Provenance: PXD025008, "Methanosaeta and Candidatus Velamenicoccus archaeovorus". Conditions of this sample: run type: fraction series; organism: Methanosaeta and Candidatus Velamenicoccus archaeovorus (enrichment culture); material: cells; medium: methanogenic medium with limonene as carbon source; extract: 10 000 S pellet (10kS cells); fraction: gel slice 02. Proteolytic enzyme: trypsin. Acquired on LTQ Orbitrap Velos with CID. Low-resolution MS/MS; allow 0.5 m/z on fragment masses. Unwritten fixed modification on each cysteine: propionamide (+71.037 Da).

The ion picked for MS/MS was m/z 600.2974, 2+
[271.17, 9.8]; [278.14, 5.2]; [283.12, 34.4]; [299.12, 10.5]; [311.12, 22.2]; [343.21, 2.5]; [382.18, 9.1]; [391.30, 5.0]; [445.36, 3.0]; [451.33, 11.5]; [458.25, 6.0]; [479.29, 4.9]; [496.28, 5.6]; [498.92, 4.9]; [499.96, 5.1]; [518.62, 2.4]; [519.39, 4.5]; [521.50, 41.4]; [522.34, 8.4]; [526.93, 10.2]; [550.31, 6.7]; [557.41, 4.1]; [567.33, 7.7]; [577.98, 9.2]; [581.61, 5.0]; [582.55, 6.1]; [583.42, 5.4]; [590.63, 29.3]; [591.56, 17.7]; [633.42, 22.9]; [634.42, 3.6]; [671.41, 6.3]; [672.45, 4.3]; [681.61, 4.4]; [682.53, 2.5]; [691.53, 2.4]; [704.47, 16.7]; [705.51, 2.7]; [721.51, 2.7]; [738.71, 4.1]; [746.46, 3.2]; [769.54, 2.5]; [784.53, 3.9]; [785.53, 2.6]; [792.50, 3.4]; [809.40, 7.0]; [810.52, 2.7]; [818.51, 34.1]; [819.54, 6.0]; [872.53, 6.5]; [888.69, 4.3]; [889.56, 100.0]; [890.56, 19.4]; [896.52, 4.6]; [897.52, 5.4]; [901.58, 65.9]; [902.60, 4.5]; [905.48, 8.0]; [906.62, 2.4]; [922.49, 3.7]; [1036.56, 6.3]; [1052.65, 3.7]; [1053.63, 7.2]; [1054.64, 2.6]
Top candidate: FYANANQIMK
ID confidence: confident, 99%
Mods: none; Calculated mass: 1198.5805 Da; Explained intensity: 55%; Bond coverage: 9 of 9; Residues whose order the peaks leave open: none
Annotation: 278.14 y2, 391.30 y3, 519.39 y4, 633.42 y5, 704.47 y6, 818.51 y7, 889.56 y8, 445.36 y8²⁺, 1052.65 y9, 526.93 y9²⁺, 311.12 b2, 382.18 b3, 496.28 b4, 567.33 b5, 809.40 b7, 922.49 b8, 1053.63 b9, 872.53 y8-NH3, 479.29 b4-NH3, 550.31 b5-NH3, 792.50 b7-NH3, 905.48 b8-NH3, 1036.56 b9-NH3, 283.12 a2, 634.42 y5 iso1, 705.51 y6 iso1, 810.52 b7 iso1, 819.54 y7 iso1, 890.56 y8 iso1, 906.62 b8-NH3 iso1, 1054.64 b9 iso1